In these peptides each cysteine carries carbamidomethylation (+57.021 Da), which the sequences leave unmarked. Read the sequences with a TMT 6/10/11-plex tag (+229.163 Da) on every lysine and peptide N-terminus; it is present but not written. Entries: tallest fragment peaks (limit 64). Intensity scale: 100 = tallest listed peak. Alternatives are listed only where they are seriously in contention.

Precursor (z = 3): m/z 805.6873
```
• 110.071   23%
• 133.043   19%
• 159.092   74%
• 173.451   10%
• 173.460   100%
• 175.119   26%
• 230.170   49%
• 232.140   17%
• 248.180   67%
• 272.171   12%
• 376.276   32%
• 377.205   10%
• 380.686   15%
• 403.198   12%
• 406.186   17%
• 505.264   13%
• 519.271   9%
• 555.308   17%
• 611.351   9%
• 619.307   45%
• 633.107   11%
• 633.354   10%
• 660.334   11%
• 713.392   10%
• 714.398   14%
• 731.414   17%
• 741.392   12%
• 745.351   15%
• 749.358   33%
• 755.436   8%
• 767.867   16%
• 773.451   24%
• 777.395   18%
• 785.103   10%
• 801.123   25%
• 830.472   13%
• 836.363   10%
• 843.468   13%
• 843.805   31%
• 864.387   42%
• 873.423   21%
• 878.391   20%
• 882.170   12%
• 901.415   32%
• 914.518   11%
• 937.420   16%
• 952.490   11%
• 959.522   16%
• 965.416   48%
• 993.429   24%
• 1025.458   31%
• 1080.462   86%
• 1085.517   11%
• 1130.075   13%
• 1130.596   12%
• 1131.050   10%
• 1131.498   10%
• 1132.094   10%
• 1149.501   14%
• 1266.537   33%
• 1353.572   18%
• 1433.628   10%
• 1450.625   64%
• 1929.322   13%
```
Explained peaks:
175.12 → y1 +R
406.19 → y3 +CA
519.27 → y4 +L
749.36 → y6 +ET
864.39 → y7 +D
993.43 → y8 +E
1080.46 → y9 +S
1266.54 → y10 +W
1353.57 → y11 +S
1450.63 → y12 +P
377.21 → b1 +M(ox)
505.26 → b2 +Q
619.31 → b3 +N
965.42 → b5 +WC
1149.50 → b7 +PS
555.31 → b3-CH4SO
741.39 → b4-CH4SO
901.42 → b5-CH4SO
1131.50 → b7-H2O
937.42 → a5
133.04 → immonium C(cam)
159.09 → immonium W
230.17 → whole tag
Candidates, best first:
* M(ox)QNWCPSWSEDETLCAR - 0.99
PTMs: oxidation on M1; Formula: C98[13C]4H152N27[15N]O34S3; Precursor error: +4.5 ppm; Bond coverage: 13 of 16; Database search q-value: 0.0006; From protein: Eukaryotic translation initiation factor 2A (EIF2A, Q9BY44); Residues: 128-144; Protein's organism: Homo sapiens; Observed mass: 2414.040 Da; Stretches of unproven order: W4-C5, E12-T13, C15-A16

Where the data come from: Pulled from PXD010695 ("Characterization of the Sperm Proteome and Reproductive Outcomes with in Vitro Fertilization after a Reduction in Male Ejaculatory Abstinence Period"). Organism(s): Homo sapiens. For digestion, trypsin was used. Peptides were fragmented with HCD and the spectra were recorded on Orbitrap Fusion.